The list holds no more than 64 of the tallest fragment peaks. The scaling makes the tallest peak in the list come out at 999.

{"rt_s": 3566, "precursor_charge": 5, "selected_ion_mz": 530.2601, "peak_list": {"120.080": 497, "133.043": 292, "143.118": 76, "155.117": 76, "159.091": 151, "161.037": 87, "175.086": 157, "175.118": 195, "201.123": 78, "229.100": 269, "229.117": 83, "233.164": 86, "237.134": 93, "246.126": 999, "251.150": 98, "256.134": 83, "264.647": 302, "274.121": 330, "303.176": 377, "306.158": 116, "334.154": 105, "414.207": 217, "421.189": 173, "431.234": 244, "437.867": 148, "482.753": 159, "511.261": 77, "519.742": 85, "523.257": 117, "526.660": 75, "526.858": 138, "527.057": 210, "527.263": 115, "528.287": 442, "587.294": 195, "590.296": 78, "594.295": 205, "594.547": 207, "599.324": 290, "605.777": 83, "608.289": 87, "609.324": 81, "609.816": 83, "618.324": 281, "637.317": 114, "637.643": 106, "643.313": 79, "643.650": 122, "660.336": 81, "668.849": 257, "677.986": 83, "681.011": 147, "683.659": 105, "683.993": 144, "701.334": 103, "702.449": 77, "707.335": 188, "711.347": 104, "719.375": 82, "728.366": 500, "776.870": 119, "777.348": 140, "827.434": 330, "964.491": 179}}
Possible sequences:
#1 C[Carbamidomethyl]LFWLHTHDTTGTIHVEAPQQR (0.99)
Elemental formula: C117H175N35O34S | Cleavages seen: 15 of 21 | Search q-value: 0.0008 | Protein match: Uncharacterized protein (NVIE_013950, A0A060HK17) | Residues whose order the peaks leave open: C1-L2, H6-D9, G12-I14
Peaks accounted for: y1 175.118, y2 303.176, y3 431.234, y4 528.287, y4^2 264.647, y5 599.324, y6 728.366, y7 827.434, y8 964.491, y8^2 482.753, y11^2 618.324, y12^2 668.849, y13^2 719.375, y17^3 643.313, y18^3 681.011, b2 274.121, b3 421.189, b9^2 605.777, b10^3 437.867, b17^3 683.659, b18^3 707.335, y3-NH3 414.207, y4-NH3 511.261, y4-NH3^2 256.134, y11-H2O^2 609.324, y11-NH3^2 609.816, y12-NH3^2 660.336, a1 133.043, a2 246.126, p-H2O^5 526.660, p-NH3^5 526.858, int. VE-CO 201.123, int. VE 229.117, int. HV 237.134, int. LH 251.150, int. FW-CO 306.158, int. FW 334.154, immonium F 120.080, immonium W 159.091, p-NH3^5+i 527.057, p-NH3^5+2i 527.263, y17^3+i 643.650, b17^3+i 683.993

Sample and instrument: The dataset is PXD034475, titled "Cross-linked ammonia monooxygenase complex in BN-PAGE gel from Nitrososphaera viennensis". Sampled organism(s): Nitrososphaera viennensis EN76. Experimental condition: strain: EN76; material: membrane protein complex (ammonia monooxygenase band); treatment: DSSO cross-linking; medium: freshwater medium with ammonium chloride and pyruvate, continuous culture; extract: DDM membrane extract, BN-PAGE band 7. Protein digestion was performed with trypsin. Instrument: Q Exactive HF (fragmentation by HCD).